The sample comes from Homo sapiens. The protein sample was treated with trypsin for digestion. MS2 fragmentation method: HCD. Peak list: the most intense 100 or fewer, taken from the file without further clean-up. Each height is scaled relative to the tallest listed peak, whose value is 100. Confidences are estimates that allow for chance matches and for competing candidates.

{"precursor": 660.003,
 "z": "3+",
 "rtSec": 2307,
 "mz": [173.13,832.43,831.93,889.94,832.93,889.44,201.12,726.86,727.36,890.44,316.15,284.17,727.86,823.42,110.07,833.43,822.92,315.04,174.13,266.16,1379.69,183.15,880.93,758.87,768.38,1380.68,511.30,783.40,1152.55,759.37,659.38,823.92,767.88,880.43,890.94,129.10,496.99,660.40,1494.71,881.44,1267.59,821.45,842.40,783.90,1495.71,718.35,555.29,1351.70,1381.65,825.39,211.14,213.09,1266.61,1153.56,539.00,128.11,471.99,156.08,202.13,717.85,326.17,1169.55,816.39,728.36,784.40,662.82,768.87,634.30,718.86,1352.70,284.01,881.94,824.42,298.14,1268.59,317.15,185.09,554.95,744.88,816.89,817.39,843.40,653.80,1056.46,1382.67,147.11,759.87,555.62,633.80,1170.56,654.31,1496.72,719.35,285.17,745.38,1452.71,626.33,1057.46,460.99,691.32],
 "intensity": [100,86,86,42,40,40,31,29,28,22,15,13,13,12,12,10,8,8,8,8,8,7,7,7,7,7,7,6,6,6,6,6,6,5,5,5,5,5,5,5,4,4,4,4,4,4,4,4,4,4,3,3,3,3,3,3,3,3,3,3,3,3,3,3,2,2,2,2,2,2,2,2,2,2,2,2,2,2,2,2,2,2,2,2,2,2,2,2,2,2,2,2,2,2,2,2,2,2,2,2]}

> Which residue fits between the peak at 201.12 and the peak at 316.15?
The two peaks differ by 115.03; this matches aspartate (D), residue mass 115.03.

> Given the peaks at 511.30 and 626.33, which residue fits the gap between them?
The gap equals 115.03 and corresponds to aspartate (D), which has a residue mass of 115.03.

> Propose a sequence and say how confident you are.
TVDPLPLREDSEDNIHK
P(correct): 0.99

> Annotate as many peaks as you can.
110.07 [H immonium], 129.10 [y1-H2O], 147.11 [y1], 173.13 [a2], 174.13 [a2 M+1], 183.15 [internal PL-CO], 185.09 [internal DP-CO], 201.12 [b2], 202.13 [b2 M+1], 211.14 [internal PL], 213.09 [internal DP], 266.16 [y2-H2O], 284.17 [y2], 285.17 [y2 M+1], 298.14 [b3-H2O], 316.15 [b3], 317.15 [b3 M+1], 326.17 [internal DPL], 511.30 [y4], 554.95 [y14³⁺], 626.33 [y5], 717.85 [y12-H2O²⁺], 718.35 [y12-NH3²⁺], 718.86 [y12-NH3²⁺ M+1], 726.86 [y12²⁺], 727.36 [y12²⁺ M+1], 727.86 [y12²⁺ M+2], 728.36 [y12²⁺ M+3], 783.40 [y13²⁺], 783.90 [y13²⁺ M+1], 822.92 [y14-H2O²⁺], 823.42 [y14-NH3²⁺], 823.92 [y14-NH3²⁺ M+1], 824.42 [y14-NH3²⁺ M+2], 831.93 [y14²⁺], 832.43 [y14²⁺ M+1], 832.93 [y14²⁺ M+2], 833.43 [y14²⁺ M+3], 842.40 [y7], 843.40 [y7 M+1], 880.43 [y15-H2O²⁺], 880.93 [y15-NH3²⁺], 881.44 [y15-NH3²⁺ M+1], 881.94 [y15-NH3²⁺ M+2], 889.44 [y15²⁺], 889.94 [y15²⁺ M+1], 890.44 [y15²⁺ M+2], 890.94 [y15²⁺ M+3], 1452.71 [y12]